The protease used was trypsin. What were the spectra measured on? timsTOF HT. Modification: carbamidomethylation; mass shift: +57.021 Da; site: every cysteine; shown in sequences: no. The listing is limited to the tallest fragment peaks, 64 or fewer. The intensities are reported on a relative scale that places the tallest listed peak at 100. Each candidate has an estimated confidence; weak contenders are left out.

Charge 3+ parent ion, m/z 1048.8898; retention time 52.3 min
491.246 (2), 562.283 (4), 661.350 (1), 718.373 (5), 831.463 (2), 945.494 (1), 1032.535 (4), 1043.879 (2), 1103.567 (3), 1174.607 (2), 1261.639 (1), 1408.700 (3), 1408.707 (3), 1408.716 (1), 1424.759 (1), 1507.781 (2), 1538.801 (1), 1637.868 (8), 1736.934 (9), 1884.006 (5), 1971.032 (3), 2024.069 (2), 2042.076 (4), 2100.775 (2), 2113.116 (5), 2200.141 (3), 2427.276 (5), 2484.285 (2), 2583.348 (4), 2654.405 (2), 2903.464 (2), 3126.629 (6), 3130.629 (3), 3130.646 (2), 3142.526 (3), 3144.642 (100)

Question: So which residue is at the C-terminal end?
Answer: Residue: lysine (K).

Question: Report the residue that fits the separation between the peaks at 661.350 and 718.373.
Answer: The peaks are 57.023 apart, matching glycine (G) with residue mass 57.021.

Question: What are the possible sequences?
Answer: IKPSTVHSAFQIDNVVFSAASNLGVADQTK
ID confidence: 99%
Other candidates: none found

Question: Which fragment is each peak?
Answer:
- 3144.642: p
- 1736.934: b16
- 1637.868: b15
- 2427.276: b23
- 718.373: y7
- 2113.116: b20
- 1884.006: b17
- 562.283: y5
- 1032.535: y10
- 2583.348: b25
- 2042.076: b19
- 1971.032: b18
- 1103.567: y11
- 1408.707: y14
- 2200.141: b21
- 2654.405: b26
- 2903.464: y28
- 2484.285: b24
- 831.463: y8
- 2024.069: b19-H2O
- 491.246: y4
- 1507.781: y15
- 1174.607: y12
- 1261.639: y13
- 1424.759: b13
- 1538.801: b14
- 661.350: y6
- 945.494: y9

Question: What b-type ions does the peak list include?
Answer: b13, b14, b15, b16, b17, b18, b19, b20, b21, b23, b24, b25 and b26.